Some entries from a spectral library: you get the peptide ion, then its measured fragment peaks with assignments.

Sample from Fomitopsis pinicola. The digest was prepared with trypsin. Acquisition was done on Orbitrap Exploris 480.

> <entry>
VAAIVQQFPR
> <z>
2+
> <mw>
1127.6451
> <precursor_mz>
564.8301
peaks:
120.081: 36 <immonium F>
128.055: 7
129.102: 11
136.076: 12
143.118: 16 <a2>
167.055: 8
167.938: 6
169.593: 6
171.113: 26 <b2>
171.150: 16
175.119: 17 <y1>
185.165: 12
197.193: 8
199.145: 16
226.536: 100
226.568: 75
242.150: 36 <b3>
272.174: 7 <y2>
312.179: 21
337.342: 7
419.241: 11 <y3>
460.953: 8
462.272: 8
476.012: 8
642.298: 12
658.316: 9
675.355: 22 <y5>
774.424: 51 <y6>
813.484: 10
887.517: 13 <y7>
935.430: 8
958.540: 19 <y8>
1029.584: 11 <y9>
END
Estimated probability: 0.99

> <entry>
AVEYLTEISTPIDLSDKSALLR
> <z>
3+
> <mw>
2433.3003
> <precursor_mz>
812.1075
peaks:
129.103: 7
136.076: 19 <immonium Y>
143.118: 28 <a2>
171.077: 6
171.113: 38 <b2>
175.119: 11 <y1>
183.151: 8
203.102: 7 <int. TE-CO>
215.139: 8 <int. LT>
220.369: 5
226.526: 8
226.551: 100
228.135: 8
231.098: 13 <int. TE>
237.125: 6
265.118: 8 <int. EY-CO>
293.115: 8 <int. EY>
300.157: 35 <b3>
310.217: 7
326.175: 9
344.182: 7 <int. LTE>
645.159: 5
664.381: 44 <y12++>
687.454: 11 <y6>
714.905: 11 <y13++>
758.427: 11 <y14++>
815.463: 9
879.976: 9
889.510: 13 <y8>
930.017: 13 <y17++>
1002.588: 14 <y9>
1117.611: 12 <y10>
1327.758: 51 <y12>
1329.754: 15
1429.782: 7
1515.839: 12 <y14>
1516.819: 7
END
Estimated probability: 0.99